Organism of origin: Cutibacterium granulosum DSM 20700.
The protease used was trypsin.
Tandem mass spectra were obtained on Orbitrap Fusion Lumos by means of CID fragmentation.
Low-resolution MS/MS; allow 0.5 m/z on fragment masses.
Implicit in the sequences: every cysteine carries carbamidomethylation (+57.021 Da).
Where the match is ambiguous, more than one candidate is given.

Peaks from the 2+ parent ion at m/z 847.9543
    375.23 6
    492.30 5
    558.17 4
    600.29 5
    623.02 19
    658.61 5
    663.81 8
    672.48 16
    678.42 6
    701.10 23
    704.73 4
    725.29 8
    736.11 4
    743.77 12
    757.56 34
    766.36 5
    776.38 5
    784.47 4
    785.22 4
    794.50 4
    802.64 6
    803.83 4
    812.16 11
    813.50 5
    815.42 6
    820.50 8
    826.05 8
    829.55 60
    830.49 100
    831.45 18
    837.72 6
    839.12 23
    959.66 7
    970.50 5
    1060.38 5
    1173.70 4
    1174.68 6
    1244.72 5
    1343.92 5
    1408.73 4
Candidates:
  TGQPANRPHTLAVGLY	very strong, 99%
Modifications: none
Calculated monoisotopic mass: 1693.8900 Da
Precursor mass error: +2.4 ppm
Matched intensity: 34%
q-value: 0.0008
Precursor neutral mass: 1693.894 Da
Order taken from the database: T1-Q3, P4-R7, P8-H9
Annotated peaks:
ion	m/z
b12^2+	623.02
b13^2+	672.48
b14^2+	701.10
b7	725.29
b15^2+	757.56
a8	794.50
precursor-H2O^2+	839.12
b9	959.66
y9	970.50
b10	1060.38
b11	1173.70
b12	1244.72
b13	1343.92
y13	1408.73